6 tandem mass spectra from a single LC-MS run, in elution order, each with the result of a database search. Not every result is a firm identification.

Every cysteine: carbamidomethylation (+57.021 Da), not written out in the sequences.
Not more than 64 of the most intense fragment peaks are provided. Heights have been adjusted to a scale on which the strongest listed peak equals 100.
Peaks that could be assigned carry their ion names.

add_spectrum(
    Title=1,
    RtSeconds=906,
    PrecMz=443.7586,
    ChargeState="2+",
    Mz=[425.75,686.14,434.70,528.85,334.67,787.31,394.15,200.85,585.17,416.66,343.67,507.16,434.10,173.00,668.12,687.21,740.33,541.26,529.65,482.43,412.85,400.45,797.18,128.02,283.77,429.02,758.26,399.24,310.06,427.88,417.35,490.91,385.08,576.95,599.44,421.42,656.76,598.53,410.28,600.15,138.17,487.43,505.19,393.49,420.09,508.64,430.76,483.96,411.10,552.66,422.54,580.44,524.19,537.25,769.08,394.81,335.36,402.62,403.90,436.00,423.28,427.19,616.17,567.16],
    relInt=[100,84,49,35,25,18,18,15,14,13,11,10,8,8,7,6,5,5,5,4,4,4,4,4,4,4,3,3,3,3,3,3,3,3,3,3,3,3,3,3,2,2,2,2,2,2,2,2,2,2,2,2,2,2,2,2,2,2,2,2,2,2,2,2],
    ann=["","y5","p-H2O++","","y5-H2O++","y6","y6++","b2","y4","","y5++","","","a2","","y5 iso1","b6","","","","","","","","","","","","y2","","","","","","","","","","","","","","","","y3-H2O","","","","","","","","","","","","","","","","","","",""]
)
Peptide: VTTFKYK
Match probability: 70%
Runners-up: other 30%

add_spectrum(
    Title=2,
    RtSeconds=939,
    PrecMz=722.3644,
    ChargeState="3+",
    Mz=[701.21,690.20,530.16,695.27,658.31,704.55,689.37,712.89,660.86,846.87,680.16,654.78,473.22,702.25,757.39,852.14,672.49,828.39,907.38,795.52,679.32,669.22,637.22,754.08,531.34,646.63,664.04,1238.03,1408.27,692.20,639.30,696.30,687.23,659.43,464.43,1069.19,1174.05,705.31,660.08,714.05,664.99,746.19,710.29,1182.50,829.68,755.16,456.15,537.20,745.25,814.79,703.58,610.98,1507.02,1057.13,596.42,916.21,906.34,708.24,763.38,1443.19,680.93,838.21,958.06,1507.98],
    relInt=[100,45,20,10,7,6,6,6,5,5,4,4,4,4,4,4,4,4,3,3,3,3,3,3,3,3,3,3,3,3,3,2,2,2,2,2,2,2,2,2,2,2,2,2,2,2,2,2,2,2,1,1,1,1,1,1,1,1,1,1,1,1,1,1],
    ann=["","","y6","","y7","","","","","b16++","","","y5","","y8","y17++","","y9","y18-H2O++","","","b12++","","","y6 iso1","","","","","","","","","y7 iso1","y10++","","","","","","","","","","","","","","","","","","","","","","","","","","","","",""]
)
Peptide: VSM[Oxidation]ENGM[Oxidation]KTVEVAVKGPGSGR
Match probability: 90%
Runners-up: none found
Chemical formula: C88H153N27O32S2 | Mass error: +4.5 ppm | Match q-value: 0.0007 | Protein: Small ribosomal subunit protein uS11 (rpsK, A0A2T5IP70) | Protein's organism: Trichococcus patagoniensis

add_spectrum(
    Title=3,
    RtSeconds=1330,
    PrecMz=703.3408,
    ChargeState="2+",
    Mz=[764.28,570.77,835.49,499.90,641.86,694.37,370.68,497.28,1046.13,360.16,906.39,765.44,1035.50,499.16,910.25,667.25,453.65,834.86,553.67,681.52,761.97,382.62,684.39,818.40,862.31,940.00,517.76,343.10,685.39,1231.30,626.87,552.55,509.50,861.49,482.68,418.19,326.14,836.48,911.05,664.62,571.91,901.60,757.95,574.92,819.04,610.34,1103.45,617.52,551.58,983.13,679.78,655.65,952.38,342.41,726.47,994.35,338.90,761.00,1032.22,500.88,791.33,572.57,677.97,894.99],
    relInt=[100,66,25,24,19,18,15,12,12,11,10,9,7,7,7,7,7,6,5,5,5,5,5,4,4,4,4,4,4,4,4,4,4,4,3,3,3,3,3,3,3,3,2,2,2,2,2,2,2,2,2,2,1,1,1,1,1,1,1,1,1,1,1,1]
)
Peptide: not identified

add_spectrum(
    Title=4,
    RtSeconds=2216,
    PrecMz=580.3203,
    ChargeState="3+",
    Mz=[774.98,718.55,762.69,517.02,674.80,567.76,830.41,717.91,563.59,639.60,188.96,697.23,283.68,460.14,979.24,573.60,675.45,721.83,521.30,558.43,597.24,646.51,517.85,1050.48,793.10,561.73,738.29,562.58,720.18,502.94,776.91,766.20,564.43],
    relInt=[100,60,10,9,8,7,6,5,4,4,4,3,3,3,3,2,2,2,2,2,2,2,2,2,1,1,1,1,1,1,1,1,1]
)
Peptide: none found

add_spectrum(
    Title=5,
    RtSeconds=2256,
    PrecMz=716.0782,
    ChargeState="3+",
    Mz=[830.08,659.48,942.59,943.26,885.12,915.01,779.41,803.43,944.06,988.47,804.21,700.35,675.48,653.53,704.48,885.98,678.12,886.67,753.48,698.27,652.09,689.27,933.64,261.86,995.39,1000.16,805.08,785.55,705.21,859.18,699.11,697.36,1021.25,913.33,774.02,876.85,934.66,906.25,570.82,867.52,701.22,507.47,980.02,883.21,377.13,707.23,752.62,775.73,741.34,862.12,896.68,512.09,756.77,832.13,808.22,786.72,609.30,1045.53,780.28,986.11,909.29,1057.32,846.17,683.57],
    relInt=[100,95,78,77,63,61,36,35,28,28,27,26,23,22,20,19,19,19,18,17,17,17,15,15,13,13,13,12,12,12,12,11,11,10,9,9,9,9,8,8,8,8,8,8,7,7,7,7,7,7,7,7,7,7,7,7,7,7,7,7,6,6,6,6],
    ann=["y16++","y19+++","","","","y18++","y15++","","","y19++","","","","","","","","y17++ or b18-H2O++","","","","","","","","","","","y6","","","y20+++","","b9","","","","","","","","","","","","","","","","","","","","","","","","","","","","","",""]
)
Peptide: GIM[Oxidation]GLTPLNTGAVSLYGKPLK
Match probability: 95%
Runners-up: none found
Chemical formula: C97H164N24O28S | Mass error: +12.1 ppm | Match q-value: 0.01 | Protein: Iron/zinc/copper transport system ATP-binding protein (C8U37_10530, A0A2T5IMT5) | Protein's organism: Trichococcus patagoniensis

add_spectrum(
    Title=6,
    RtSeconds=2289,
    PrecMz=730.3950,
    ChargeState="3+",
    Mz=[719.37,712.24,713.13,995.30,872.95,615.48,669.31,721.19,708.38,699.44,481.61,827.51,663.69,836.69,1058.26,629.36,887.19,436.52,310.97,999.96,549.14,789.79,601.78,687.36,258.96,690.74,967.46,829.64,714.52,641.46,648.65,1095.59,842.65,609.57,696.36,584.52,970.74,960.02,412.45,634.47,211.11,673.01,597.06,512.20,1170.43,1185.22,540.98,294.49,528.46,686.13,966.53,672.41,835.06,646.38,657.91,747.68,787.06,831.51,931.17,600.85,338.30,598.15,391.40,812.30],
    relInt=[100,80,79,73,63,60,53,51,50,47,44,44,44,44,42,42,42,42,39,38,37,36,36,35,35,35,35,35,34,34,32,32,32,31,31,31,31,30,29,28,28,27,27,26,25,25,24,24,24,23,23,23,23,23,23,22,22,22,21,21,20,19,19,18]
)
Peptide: not identified

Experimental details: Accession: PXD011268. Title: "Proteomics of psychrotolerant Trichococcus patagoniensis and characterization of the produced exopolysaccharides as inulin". Derived from Trichococcus patagoniensis. The protein sample was treated with trypsin for digestion. Fragmentation: CID; instrument: LTQ Orbitrap. Fragment tolerance: 0.5 m/z.